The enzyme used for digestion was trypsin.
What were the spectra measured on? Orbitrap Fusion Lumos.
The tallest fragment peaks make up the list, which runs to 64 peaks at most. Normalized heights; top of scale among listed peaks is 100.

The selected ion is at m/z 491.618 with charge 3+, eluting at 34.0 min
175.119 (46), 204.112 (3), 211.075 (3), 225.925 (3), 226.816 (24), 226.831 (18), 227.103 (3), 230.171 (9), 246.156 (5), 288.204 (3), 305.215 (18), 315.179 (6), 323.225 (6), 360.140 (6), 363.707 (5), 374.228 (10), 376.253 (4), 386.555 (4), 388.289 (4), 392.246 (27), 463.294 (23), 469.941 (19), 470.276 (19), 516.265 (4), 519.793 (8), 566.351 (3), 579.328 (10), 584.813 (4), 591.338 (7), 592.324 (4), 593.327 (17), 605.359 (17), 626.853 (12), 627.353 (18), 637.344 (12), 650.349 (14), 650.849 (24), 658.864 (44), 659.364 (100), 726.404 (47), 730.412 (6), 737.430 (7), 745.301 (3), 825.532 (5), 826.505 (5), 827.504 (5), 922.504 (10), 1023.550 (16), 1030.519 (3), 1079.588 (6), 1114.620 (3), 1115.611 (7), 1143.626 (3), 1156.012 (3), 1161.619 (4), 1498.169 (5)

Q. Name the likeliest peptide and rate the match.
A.
1. [TMTpro]-QTGRPHGFLR | confident

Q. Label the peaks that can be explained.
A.
175.12 → y1
288.20 → y2
305.22 → whole tag
315.18 → y5 2+
363.71 → y6 2+
374.23 → b4 2+
519.79 → b7 2+
584.81 → b8-NH3 2+
591.34 → b3
593.33 → b8 2+
726.40 → y6
730.41 → b4-NH3
922.50 → y8-NH3
1023.55 → y9-NH3

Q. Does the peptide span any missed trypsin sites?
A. No missed sites.

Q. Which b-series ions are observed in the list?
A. b3, b4, b7 and b8.

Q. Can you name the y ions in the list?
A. y1, y2, y5 and y6.

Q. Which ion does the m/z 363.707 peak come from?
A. The peak at m/z 363.707 is the ion y6 2+, which here means the last 6 residues (PHGFLR), charge 2+.